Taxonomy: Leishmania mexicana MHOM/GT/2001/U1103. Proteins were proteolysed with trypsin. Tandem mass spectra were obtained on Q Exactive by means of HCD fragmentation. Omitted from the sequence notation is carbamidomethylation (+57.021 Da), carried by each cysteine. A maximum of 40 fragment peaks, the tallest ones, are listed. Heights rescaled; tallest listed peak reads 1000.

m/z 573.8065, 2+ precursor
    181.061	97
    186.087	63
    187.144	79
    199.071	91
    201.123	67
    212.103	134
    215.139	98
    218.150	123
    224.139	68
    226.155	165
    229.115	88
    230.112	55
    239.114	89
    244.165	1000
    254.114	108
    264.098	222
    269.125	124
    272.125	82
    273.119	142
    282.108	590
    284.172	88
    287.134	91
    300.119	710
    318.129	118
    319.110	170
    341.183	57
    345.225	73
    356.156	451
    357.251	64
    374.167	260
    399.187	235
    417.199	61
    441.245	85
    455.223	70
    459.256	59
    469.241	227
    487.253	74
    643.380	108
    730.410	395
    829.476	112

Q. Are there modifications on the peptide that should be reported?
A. Yes. To report: acetylation on the N-terminus.

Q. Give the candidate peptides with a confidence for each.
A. [+42.0106]-SSTVSGQTIPK
Chance of being right: 0.99
Competing matches: n/a

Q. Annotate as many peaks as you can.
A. 186.087 -> internal-GQ, 187.144 -> internal-TI-CO, 199.071 -> b2-H2O, 201.123 -> internal-TV, 212.103 -> internal-QT-H2O, 215.139 -> internal-TI, 226.155 -> y2-H2O, 230.112 -> internal-QT, 244.165 -> y2, 269.125 -> internal-GQT-H2O, 273.119 -> internal-SGQ, 287.134 -> internal-GQT, 300.119 -> b3-H2O, 318.129 -> b3, 357.251 -> y3, 374.167 -> internal-SGQT, 399.187 -> b4-H2O, 417.199 -> b4, 643.380 -> y6, 730.410 -> y7, 829.476 -> y8

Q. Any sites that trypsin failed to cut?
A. No missed sites.

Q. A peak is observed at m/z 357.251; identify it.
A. m/z 357.251, ion y3, the last 3 residues (IPK), charge 1+.

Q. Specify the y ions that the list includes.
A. y2, y3, y6, y7 and y8.